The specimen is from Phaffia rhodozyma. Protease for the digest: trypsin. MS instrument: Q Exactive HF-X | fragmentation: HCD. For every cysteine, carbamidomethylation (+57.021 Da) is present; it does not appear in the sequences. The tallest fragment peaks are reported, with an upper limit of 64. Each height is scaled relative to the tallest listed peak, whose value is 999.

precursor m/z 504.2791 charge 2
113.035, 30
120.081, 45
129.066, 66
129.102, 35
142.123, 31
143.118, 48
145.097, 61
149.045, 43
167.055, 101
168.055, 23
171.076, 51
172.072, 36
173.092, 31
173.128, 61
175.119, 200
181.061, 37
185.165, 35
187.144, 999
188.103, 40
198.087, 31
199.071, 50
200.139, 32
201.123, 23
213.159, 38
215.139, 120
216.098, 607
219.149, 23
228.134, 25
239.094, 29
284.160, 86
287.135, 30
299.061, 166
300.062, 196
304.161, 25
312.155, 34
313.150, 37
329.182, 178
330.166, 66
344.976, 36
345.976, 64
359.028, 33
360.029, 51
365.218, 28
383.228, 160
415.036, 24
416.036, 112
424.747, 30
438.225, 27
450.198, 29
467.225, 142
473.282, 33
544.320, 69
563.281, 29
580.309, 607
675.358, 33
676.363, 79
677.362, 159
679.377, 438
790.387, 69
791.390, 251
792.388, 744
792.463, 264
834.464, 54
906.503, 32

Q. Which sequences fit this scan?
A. TNLVLYER [high, 99%]

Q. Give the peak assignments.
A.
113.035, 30 unknown
120.081, 45 unknown
129.066, 66 unknown
129.102, 35 unknown
142.123, 31 unknown
143.118, 48 unknown
145.097, 61 unknown
149.045, 43 unknown
167.055, 101 unknown
168.055, 23 unknown
171.076, 51 unknown
172.072, 36 unknown
173.092, 31 unknown
173.128, 61 unknown
175.119, 200 y1
181.061, 37 unknown
185.165, 35 unknown
187.144, 999 unknown
188.103, 40 a2
198.087, 31 b2-H2O
199.071, 50 b2-NH3
200.139, 32 unknown
201.123, 23 unknown
213.159, 38 unknown
215.139, 120 unknown
216.098, 607 b2
219.149, 23 unknown
228.134, 25 unknown
239.094, 29 unknown
284.160, 86 unknown
287.135, 30 y2-NH3
299.061, 166 unknown
300.062, 196 unknown
304.161, 25 y2
312.155, 34 b3-NH3
313.150, 37 unknown
329.182, 178 b3
330.166, 66 unknown
344.976, 36 unknown
345.976, 64 unknown
359.028, 33 unknown
360.029, 51 unknown
365.218, 28 unknown
383.228, 160 unknown
415.036, 24 unknown
416.036, 112 unknown
424.747, 30 unknown
438.225, 27 unknown
450.198, 29 y3-NH3
467.225, 142 y3
473.282, 33 unknown
544.320, 69 unknown
563.281, 29 y4-NH3
580.309, 607 y4
675.358, 33 unknown
676.363, 79 unknown
677.362, 159 unknown
679.377, 438 y5
790.387, 69 unknown
791.390, 251 unknown
792.388, 744 unknown
792.463, 264 y6
834.464, 54 unknown
906.503, 32 y7
Probable second peptide in the scan: TIDMANIAR, 2+, precursor 502.76. Ions: b2 215.139, b3 330.166, y4 473.282, y5 544.320, y6 675.358, y7 790.387